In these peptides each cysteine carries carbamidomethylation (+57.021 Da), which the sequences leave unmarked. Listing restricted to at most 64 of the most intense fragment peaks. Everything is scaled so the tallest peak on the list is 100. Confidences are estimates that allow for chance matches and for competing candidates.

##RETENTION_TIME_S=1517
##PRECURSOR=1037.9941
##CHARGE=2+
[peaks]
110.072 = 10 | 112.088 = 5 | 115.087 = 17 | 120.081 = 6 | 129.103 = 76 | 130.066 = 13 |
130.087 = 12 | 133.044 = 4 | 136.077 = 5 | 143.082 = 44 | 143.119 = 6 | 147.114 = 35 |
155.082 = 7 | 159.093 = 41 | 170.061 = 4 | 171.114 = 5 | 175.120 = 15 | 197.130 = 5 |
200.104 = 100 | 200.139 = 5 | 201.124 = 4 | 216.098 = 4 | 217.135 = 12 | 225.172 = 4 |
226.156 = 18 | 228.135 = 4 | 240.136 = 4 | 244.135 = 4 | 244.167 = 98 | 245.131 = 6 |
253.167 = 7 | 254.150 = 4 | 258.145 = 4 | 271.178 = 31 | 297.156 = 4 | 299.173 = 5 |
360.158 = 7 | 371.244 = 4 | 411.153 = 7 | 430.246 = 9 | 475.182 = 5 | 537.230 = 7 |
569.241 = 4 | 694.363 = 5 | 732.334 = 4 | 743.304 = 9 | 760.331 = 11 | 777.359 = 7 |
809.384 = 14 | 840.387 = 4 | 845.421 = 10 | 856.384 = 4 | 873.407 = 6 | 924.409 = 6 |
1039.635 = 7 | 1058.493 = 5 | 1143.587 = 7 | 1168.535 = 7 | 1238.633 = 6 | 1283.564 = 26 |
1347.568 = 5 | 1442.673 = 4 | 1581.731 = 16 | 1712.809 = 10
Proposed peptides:
  AAGVPFDDERIPM(ox)DDWPK (confidence 65%)
Precursor neutral mass: 2073.974 Da
Ions assigned: 200.104 = b3; 244.167 = y2; 129.103 = y1-H2O; 143.082 = b2; 159.093 = imm(W); 147.114 = y1; 271.178 = a4; 226.156 = y2-H2O; 115.087 = a2; 1581.731 = b15-CH4SO; 217.135 = PF-CO internal; 130.087 = y1-NH3; 760.331 = PFDDER internal; 1712.809 = y14-CH4SO; 430.246 = y3; 360.158 = PFD internal; 120.081 = imm(F); 245.131 = PF internal; 475.182 = PFDD internal; 299.173 = b4; 197.130 = VP internal; 112.088 = imm(R-NH3); 1058.493 = b10; 254.150 = GVP internal; 228.135 = AGV internal

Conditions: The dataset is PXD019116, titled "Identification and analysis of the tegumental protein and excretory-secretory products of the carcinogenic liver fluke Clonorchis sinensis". Species listed for the study: Rattus norvegicus and Clonorchis sinensis. Conditions of this sample: time: adult stage. Proteolytic enzyme: trypsin. Instrument of acquisition: LTQ Orbitrap Elite.